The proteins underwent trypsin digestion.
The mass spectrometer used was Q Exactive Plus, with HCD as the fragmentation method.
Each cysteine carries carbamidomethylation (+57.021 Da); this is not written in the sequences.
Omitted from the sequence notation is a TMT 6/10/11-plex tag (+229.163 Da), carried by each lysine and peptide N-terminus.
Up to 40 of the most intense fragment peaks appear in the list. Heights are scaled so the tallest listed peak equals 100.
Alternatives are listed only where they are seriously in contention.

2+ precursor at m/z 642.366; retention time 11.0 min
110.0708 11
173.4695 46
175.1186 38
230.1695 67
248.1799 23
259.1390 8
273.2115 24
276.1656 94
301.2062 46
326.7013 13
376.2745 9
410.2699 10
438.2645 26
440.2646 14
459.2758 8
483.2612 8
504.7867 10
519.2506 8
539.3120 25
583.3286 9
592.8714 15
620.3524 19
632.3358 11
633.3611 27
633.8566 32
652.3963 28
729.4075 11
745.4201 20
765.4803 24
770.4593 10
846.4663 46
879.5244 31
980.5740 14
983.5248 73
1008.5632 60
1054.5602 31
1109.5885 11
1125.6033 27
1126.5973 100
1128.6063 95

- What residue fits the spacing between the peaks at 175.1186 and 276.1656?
  A residue mass of 101.0477, that of threonine (T), matches the observed gap of 101.0470.

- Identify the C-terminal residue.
  Arginine [R].

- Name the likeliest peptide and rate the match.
  AHTLLNETR
Certainty: 99%

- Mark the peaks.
  imm. H 110.0708, y1 175.1186, cleaved tag 230.1695, y2-NH3 259.1390, a1 273.2115, y2 276.1656, b1 301.2062, b4^2 326.7013, a2 410.2699, b2 438.2645, b6^2 440.2646, y8-H2O^2 483.2612, b7^2 504.7867, y4 519.2506, b3 539.3120, y5 632.3358, precursor-H2O^2 633.3611, precursor-NH3^2 633.8566, b4 652.3963, y6 745.4201, b5 765.4803, y7 846.4663, b6 879.5244, a7 980.5740, y8 983.5248, b7 1008.5632

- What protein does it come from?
  von willebrand factor (VWF) type A domain-containing protein (CTHT_0026150, G0S6B4, Chaetomium thermophilum), residues 984 to 992.

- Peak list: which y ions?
  y1, y2, y4, y5, y6, y7 and y8.

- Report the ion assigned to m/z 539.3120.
  m/z 539.3120 is b3: the first 3 residues (AHT), charge 1+.

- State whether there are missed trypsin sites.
  Count: 0.